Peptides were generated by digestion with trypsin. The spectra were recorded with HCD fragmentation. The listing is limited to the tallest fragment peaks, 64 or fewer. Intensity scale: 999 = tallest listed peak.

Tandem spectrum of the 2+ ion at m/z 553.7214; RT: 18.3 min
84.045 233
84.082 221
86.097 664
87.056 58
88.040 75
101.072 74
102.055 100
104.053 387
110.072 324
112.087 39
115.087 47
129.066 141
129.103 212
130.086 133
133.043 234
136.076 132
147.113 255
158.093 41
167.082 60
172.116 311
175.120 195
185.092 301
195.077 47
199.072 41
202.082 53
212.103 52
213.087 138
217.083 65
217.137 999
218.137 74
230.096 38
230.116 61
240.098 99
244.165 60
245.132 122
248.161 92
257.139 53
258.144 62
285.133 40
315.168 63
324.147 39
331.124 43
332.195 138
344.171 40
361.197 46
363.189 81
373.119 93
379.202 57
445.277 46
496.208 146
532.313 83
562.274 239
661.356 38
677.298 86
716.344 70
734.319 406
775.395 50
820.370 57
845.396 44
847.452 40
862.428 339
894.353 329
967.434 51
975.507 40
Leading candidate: DPC(+57.02)GDSNWR [0.99]
PTMs: carbamidomethylation on C3 | Chemical formula: C44H63N15O17S | Explained intensity: 28% | Bond coverage: 7 of 8 | Neutral mass: 1105.428 Da | Specificity: one end was not made by the enzyme
Peak annotations:
- N immonium, 87.056
- a(1), 88.040
- R-17 immonium, 112.087
- C(cam) immonium, 133.043
- y(1)-17, 158.093
- y(1), 175.120
- a(2), 185.092
- b(2)-18, 195.077
- b(2), 213.087
- y(2)-17, 344.171
- y(2), 361.197
- b(3), 373.119
- y(8)^2, 496.208
- y(4), 562.274
- y(5), 677.298
- y(6), 734.319
- y(7), 894.353